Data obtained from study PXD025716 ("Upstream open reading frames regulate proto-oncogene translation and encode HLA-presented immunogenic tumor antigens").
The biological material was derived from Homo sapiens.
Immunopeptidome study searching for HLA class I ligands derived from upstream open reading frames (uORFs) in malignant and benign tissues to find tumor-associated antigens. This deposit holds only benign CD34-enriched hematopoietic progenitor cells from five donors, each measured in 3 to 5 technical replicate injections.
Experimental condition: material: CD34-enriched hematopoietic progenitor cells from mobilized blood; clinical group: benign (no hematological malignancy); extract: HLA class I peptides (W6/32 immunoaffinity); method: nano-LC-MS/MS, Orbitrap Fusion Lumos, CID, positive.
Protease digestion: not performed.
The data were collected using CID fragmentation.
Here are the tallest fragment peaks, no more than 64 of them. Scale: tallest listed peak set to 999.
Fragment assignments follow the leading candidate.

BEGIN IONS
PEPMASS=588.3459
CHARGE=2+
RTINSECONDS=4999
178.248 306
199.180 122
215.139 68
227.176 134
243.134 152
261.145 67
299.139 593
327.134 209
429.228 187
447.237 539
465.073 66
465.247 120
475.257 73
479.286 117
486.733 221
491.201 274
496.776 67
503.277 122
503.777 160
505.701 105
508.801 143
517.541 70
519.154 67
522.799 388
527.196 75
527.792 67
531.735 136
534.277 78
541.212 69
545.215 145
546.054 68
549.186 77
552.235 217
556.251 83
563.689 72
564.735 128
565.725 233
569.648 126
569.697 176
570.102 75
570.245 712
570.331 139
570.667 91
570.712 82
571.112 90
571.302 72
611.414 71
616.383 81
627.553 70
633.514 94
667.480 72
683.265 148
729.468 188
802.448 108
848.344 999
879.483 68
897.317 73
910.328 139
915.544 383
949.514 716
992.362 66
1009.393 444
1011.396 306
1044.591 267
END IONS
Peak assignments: y2 261.145, y6 802.448, y7 949.514, y7^2+ 475.257, b2 227.176, b5 616.383, b6 729.468, b7 915.544, b8 1044.591, b8^2+ 522.799, y2-H2O 243.134, a2 199.180
Assignment: ILFNKLWEL
Match confidence: 99%
Formula: C59H90N12O13; Backbone bonds with an ion: 6 of 8; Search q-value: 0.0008; Source protein: Pecanex-like protein 1 (PCNX1, Q96RV3); Location: 1442-1450; Organism: Homo sapiens; Residues whose order the peaks leave open: N4-K5